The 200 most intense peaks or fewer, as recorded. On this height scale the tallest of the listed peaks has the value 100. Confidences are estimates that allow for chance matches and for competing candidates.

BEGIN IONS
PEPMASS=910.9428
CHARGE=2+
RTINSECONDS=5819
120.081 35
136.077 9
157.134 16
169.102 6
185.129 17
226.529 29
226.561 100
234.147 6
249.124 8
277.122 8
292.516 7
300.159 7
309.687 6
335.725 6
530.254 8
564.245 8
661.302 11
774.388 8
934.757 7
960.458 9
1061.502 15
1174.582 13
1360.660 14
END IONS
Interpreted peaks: 530.254: y4, 661.302: y5, 774.388: y6, 960.458: y8, 1061.502: y9, 1174.582: y10, 1360.660: y12, 185.129: b2, 157.134: a2, 249.124: int FE-CO, 277.122: int FE, 300.159: int GEL, 120.081: immonium F, 136.077: immonium Y
Proposed sequence: IAFEGELTDALMGYYK
Match probability: 99%
Molecular formula: C84H125N17O26S
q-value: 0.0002
Order taken from the database: I1-A2, F3-E4, G5-E6, D9-A10, G13-K16

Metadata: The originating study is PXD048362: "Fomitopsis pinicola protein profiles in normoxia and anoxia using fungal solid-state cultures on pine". The specimen is from Fomitopsis pinicola. Proteolysis was carried out with trypsin. Spectra were acquired on Orbitrap Exploris 480.